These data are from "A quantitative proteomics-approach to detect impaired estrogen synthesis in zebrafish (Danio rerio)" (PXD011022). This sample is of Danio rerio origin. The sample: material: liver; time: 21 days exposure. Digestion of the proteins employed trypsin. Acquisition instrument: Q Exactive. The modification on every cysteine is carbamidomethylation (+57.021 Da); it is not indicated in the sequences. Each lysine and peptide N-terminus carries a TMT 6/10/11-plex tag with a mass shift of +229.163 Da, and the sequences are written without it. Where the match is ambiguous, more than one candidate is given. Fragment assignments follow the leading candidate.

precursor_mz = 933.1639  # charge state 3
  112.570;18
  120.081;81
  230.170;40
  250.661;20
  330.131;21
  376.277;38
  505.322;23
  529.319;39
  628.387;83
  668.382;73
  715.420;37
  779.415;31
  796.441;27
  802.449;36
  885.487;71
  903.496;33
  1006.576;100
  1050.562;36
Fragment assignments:
376.28  y1
505.32  y2
668.38  y3
796.44  y4
1006.58  y6
529.32  b3
628.39  b4
715.42  b5
802.45  b6
903.50  b7
1050.56  b8
779.42  y4-NH3
885.49  b7-H2O
330.13  internal DDV
120.08  imm(F)
230.17  intact tag
Candidates, best first: {"GLEVSSTFLDDVDALPLQYEK": 0.99}
Mods: only the fixed ones; Molecular formula: C121[13C]8H203N25[15N]2O41; Calculated monoisotopic mass: 2796.4839 Da; Error: -5.0 ppm; Intensity explained: 95%; Bond coverage: 11 of 20; Protein match: Complement component C9 (c9, B8A565); Position in protein: 385-405; Organism: Danio rerio; Neutral mass: 2796.470 Da; Order not fixed by the main ion series: G1-E3, L9-L15, P16-L17